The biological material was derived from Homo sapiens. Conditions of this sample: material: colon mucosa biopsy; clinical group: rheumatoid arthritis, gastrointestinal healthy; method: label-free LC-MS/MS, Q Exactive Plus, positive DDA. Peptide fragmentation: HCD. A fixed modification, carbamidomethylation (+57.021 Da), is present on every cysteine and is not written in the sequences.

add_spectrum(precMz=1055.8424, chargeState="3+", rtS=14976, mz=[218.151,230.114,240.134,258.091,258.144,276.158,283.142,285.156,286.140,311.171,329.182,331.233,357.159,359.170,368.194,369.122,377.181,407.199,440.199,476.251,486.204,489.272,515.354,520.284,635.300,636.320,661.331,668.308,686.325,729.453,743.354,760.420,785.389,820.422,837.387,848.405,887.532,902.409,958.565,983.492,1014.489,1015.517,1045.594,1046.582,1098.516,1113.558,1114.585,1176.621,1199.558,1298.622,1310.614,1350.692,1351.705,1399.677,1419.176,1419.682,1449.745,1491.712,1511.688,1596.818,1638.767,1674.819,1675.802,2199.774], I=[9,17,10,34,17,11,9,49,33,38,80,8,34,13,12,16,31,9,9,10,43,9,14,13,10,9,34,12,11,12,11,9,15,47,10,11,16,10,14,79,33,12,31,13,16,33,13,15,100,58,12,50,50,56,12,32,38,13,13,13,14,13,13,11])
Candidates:
1) AKEPCVESLVSQYFQTVTDYGKDLMEK (high)
Modified residues: only the fixed ones
Chemical formula: C139H217N33O47S2
Calculated mass: 3164.5046 Da
Error: +0.2 ppm
Backbone bonds with an ion: 15 of 26
Protein: Apolipoprotein A-II (APOA2, P02652)
Protein positions: 25-51
Species: Homo sapiens
Observed mass: 3164.505 Da
Order not shown by the fragments: A1-E3, P4-L9, S11-Y13, G21-K22, E26-K27
Fragment annotation:
- 276.16: y2+
- 407.20: y3+
- 520.28: y4+
- 635.30: y5+
- 820.42: y7+
- 983.49: y8+
- 1098.52: y9+
- 1199.56: y10+
- 1298.62: y11+
- 1399.68: y12+
- 1674.82: y14+
- 1419.18: y24++
- 329.18: b3+
- 1014.49: b9+
- 1113.56: b10+
- 1491.71: b13+
- 1638.77: b14+
- 258.14: y2-H2O+
- 311.17: b3-H2O+
- 668.31: b6-NH3+
- 230.11: int QT
- 258.09: int PC
- 357.16: int PCV
- 359.17: int FQT-H2O
- 377.18: int FQT
- 476.25: int FQTV
- 486.20: int EPCV
- 1419.68: y24++ iso1